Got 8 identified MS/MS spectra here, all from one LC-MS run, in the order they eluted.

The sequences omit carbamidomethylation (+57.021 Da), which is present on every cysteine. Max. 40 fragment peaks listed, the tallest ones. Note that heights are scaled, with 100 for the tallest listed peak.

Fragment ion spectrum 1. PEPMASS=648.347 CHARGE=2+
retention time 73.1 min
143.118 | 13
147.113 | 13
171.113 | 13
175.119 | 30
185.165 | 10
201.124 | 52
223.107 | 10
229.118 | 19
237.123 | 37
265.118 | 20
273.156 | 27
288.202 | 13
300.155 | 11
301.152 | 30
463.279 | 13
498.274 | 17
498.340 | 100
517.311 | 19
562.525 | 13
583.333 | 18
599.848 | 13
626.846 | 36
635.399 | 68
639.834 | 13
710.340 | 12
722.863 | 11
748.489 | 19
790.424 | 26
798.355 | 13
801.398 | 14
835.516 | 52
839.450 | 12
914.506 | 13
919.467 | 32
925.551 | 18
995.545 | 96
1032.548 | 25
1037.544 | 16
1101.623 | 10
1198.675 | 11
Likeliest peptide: (+43.01)-SGICSLHPLLR
Probability: 99%
Modifications: carbamylation on the N-terminus; Molecular formula: C55H94N18O16S; Theoretical neutral mass: 1294.6816 Da; Observed mass: 1294.679 Da; Stretches of unproven order: G2-I3, P8-L9
Fragment ions: 143.118 -> internal-GI-CO | 171.113 -> internal-GI | 175.119 -> y1 | 201.124 -> internal-SL | 273.156 -> a3 | 288.202 -> y2 | 301.152 -> b3 | 498.274 -> y8 2+ | 498.340 -> y4 | 583.333 -> y10 2+ | 635.399 -> y5 | 639.834 -> precursor-NH3 2+ | 748.489 -> y6 | 798.355 -> b7 | 835.516 -> y7 | 995.545 -> y8

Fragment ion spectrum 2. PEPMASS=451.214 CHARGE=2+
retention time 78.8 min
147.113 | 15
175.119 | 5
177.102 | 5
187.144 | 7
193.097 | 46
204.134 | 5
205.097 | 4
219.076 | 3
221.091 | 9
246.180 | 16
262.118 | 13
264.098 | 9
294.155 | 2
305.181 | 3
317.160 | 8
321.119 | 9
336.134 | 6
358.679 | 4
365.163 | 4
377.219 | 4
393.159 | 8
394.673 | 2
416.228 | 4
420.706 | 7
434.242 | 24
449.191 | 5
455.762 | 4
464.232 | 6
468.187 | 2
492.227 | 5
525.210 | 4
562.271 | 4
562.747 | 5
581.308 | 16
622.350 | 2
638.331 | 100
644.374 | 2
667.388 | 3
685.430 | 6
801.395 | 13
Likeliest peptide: (+43.01)-GYGFGMVK
Probability: 99%
Modifications: carbamylation on the N-terminus; Molecular formula: C41H60N10O11S; Theoretical neutral mass: 900.4164 Da; Observed mass: 900.413 Da; Stretches of unproven order: none
Fragment ions: 147.113 -> y1 | 177.102 -> internal-GF-CO | 193.097 -> internal-YG-CO | 205.097 -> internal-GF | 221.091 -> internal-YG | 246.180 -> y2 | 262.118 -> internal-GFG | 264.098 -> b2 | 321.119 -> b3 | 336.134 -> internal-FGM | 377.219 -> y3 | 393.159 -> internal-GFGM | 434.242 -> y4 | 468.187 -> b4 | 525.210 -> b5 | 581.308 -> y5 | 638.331 -> y6 | 801.395 -> y7

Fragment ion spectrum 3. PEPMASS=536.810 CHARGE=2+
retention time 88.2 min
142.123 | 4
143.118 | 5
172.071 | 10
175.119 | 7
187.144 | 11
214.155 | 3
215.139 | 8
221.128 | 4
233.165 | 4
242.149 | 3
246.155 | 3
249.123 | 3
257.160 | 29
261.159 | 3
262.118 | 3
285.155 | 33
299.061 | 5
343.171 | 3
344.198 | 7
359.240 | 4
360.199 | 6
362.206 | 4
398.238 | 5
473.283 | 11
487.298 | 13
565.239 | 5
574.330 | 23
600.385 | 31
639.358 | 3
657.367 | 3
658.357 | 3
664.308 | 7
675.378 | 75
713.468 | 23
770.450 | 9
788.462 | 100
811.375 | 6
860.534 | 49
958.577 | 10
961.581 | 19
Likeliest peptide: (+43.01)-AGILTTLNAR
Probability: 99%
Modifications: carbamylation on the N-terminus; Molecular formula: C45H81N15O15; Theoretical neutral mass: 1071.6037 Da; Observed mass: 1071.605 Da; Stretches of unproven order: A1-G2
Fragment ions: 172.071 -> b2 | 175.119 -> y1 | 187.144 -> internal-LT-CO | 215.139 -> internal-LT | 246.155 -> y2 | 257.160 -> a3 | 285.155 -> b3 | 343.171 -> y3-NH3 | 360.199 -> y3 | 398.238 -> b4 | 473.283 -> y4 | 574.330 -> y5 | 657.367 -> y6-H2O | 658.357 -> y6-NH3 | 675.378 -> y6 | 770.450 -> y7-H2O | 788.462 -> y7

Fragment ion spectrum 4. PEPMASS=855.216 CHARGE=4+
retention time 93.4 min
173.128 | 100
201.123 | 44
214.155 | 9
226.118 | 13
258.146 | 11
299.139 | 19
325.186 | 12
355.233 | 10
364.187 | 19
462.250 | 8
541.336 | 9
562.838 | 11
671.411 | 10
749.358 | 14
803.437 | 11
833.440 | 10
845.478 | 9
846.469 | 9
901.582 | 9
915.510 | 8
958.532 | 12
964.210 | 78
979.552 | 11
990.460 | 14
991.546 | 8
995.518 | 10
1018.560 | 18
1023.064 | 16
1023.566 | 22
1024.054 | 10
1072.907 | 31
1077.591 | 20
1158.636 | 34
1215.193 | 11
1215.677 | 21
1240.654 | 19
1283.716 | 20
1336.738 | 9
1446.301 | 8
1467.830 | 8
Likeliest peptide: TVYYPQVHLGTISGAGMVRPTSVTPGLFQVLK as its M+1 isotope
Probability: 90%
Modifications: none; Molecular formula: C157H250N40O43S; Theoretical neutral mass: 3415.8326 Da; Observed mass: 3416.835 Da (M+1 peak); Stretches of unproven order: T1-V2, P5-V7, G10-I12, G14-A15, G16-K32
Fragment ions: 173.128 -> a2 | 201.123 -> b2 | 226.118 -> internal-PQ | 258.146 -> internal-ISG | 325.186 -> internal-PQV | 364.187 -> b3 | 915.510 -> y17 2+ | 964.210 -> y28 3+ | 979.552 -> y19 2+ | 1018.560 -> y29 3+ | 1023.064 -> y20 2+ | 1023.566 -> y20 2+ 13C | 1072.907 -> y30 3+ | 1158.636 -> y23 2+ | 1215.193 -> y24 2+ | 1283.716 -> y25 2+

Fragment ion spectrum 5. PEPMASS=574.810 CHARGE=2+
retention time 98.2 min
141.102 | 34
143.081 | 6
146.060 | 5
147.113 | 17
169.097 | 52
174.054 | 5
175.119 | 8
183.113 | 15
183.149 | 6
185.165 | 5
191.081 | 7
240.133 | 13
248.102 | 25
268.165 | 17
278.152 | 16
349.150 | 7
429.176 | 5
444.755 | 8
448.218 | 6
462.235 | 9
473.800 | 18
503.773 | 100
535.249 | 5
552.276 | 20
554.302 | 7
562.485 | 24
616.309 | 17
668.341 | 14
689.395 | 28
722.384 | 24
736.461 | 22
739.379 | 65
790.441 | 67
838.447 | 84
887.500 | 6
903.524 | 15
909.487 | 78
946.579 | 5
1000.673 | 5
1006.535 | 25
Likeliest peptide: (+43.01)-VPAVANYIMK
Probability: 99%
Modifications: carbamylation on the N-terminus; Molecular formula: C52H85N13O14S; Theoretical neutral mass: 1147.6060 Da; Observed mass: 1147.605 Da; Stretches of unproven order: Y7-I8
Fragment ions: 141.102 -> internal-PA-CO | 143.081 -> b1 | 147.113 -> y1 | 169.097 -> internal-PA | 240.133 -> b2 | 268.165 -> internal-PAV | 278.152 -> y2 | 349.150 -> internal-ANY | 448.218 -> internal-VANY | 462.235 -> internal-ANYI | 503.773 -> y9 2+ | 554.302 -> y4 | 616.309 -> internal-PAVANY | 668.341 -> y5 | 739.379 -> y6 | 838.447 -> y7 | 909.487 -> y8 | 1006.535 -> y9

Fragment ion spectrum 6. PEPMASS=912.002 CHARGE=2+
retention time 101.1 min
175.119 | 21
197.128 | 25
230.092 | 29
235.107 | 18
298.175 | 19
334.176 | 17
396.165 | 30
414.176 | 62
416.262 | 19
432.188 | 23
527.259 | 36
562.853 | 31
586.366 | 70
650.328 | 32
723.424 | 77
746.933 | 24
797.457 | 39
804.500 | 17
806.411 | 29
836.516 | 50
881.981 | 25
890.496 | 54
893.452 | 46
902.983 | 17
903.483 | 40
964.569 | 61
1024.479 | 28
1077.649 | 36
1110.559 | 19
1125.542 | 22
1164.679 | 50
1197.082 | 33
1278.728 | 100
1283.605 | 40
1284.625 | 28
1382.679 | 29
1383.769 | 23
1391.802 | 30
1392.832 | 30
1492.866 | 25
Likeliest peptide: (+43.01)-WTTLNSLQLHGLQLR
Probability: 99%
Modifications: carbamylation on the N-terminus; Molecular formula: C81H131N25O23; Theoretical neutral mass: 1821.9850 Da; Observed mass: 1821.989 Da; Stretches of unproven order: G11-L12, Q13-L14
Fragment ions: 175.119 -> y1 | 230.092 -> b1 | 414.176 -> b3-H2O | 416.262 -> y3 | 432.188 -> b3 | 527.259 -> b4-H2O | 586.366 -> y5 | 723.424 -> y6 | 746.933 -> y13 2+ | 797.457 -> y14 2+ | 836.516 -> y7 | 903.483 -> precursor-NH3 2+ | 964.569 -> y8 | 1077.649 -> y9 | 1164.679 -> y10 | 1278.728 -> y11 | 1391.802 -> y12 | 1492.866 -> y13

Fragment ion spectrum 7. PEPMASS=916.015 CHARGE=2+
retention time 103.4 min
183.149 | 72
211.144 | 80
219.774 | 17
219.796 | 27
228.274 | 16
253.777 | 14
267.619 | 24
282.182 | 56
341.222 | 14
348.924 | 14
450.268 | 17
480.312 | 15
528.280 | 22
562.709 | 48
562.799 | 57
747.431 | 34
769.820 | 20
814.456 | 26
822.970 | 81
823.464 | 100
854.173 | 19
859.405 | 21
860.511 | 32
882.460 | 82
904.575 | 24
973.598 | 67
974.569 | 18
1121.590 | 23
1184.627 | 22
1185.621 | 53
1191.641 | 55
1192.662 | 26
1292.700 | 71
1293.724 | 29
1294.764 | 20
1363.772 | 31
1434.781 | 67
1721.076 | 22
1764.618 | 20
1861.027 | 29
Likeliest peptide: SVPLAATSMLITQ(+0.98)GLISK
Probability: 90%
Modifications: deamidation on Q13; Molecular formula: C81H143N19O26S; Theoretical neutral mass: 1830.0172 Da; Observed mass: 1830.015 Da; Stretches of unproven order: S1-V2, P3-L4, T7-M9, T12-K18
Fragment ions: 282.182 -> internal-PLA | 450.268 -> b5-H2O | 747.431 -> y7 | 814.456 -> y16-NH3 2+ | 822.970 -> y16 2+ | 823.464 -> y16 2+ 13C | 860.511 -> y8 | 973.598 -> y9 | 1292.700 -> y12 | 1363.772 -> y13 | 1434.781 -> y14

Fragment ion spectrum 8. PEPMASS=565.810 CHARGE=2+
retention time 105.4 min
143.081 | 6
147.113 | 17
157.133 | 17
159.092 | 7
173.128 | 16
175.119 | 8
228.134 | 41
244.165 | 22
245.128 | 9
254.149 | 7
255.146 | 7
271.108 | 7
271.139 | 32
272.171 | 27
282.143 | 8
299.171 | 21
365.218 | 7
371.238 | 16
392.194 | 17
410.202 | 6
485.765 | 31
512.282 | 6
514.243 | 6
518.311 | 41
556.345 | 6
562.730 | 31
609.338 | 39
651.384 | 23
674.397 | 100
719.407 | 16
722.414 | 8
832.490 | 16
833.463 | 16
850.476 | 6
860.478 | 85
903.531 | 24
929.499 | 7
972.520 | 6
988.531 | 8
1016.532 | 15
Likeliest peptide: (+43.01)-VQWGVFVPR
Probability: 99%
Modifications: carbamylation on the N-terminus; Molecular formula: C54H79N15O12; Theoretical neutral mass: 1129.6033 Da; Observed mass: 1129.605 Da; Stretches of unproven order: none
Fragment ions: 143.081 -> b1 | 159.092 -> imm(W) | 175.119 -> y1 | 255.146 -> y2-NH3 | 271.139 -> b2 | 272.171 -> y2 | 371.238 -> y3 | 514.243 -> b4 | 518.311 -> y4 | 674.397 -> y6 | 860.478 -> y7 | 988.531 -> y8

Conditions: The sample was taken from Homo sapiens. Sample conditions: strain: NB4; material: cells; medium: RPMI-1640; method: label-free nanoLC-MS/MS, Q Exactive, Top10 HCD. The proteins were cleaved with trypsin. The method of fragmentation was HCD.